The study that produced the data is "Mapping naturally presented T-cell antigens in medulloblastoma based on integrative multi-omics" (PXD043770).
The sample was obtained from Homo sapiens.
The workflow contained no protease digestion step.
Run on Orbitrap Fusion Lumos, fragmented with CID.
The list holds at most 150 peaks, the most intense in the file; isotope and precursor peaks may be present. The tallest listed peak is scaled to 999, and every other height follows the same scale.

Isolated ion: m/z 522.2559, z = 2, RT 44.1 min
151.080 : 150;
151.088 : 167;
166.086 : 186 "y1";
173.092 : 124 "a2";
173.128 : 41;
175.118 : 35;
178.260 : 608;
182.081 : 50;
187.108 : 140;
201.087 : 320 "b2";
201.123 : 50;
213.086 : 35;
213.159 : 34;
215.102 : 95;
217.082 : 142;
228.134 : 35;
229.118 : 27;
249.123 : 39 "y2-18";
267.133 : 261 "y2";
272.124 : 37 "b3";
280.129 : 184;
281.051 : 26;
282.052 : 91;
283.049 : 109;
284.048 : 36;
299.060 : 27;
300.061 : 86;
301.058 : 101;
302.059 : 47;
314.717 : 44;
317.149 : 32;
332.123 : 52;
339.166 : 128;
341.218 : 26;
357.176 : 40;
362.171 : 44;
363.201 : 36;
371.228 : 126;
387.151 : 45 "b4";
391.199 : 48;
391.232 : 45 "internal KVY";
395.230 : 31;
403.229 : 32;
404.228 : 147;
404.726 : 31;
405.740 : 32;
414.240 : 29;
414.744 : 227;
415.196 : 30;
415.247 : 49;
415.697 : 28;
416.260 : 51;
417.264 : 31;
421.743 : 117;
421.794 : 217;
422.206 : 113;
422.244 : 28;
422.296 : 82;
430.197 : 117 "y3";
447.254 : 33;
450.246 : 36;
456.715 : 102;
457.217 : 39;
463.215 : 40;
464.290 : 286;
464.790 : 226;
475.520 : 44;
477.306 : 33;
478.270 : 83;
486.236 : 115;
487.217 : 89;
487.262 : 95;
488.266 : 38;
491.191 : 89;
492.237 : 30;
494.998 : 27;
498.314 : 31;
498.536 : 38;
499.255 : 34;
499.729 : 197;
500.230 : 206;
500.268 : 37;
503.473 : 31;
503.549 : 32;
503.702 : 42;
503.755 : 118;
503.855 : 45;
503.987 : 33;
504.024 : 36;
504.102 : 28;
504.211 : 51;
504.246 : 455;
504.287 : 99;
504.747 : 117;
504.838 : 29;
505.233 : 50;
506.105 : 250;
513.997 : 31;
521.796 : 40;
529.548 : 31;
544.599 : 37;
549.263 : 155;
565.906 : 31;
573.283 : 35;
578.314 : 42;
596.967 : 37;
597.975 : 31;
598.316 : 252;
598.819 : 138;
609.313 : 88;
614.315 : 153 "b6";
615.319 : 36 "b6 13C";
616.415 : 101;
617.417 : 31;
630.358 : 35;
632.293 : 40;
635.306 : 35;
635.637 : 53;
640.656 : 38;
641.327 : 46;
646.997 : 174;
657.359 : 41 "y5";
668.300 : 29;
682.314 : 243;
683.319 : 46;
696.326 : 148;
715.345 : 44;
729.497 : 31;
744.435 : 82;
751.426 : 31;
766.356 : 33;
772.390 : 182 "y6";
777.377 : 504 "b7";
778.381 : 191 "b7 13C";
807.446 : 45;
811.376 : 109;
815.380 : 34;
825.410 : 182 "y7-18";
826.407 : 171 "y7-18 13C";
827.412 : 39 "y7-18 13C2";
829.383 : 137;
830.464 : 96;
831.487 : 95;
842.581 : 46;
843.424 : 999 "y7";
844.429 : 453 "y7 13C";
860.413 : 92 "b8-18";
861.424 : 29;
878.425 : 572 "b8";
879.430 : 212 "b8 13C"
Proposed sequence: AEADKVYTF
Assignment confidence: secure, 99%
Formula: C48H70N10O16 | Precursor error: +0.1 ppm | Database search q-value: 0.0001 | Taxon: Homo sapiens | Measured neutral mass: 1042.497 Da | Residues the ladder does not order: A1-E2, K5-V6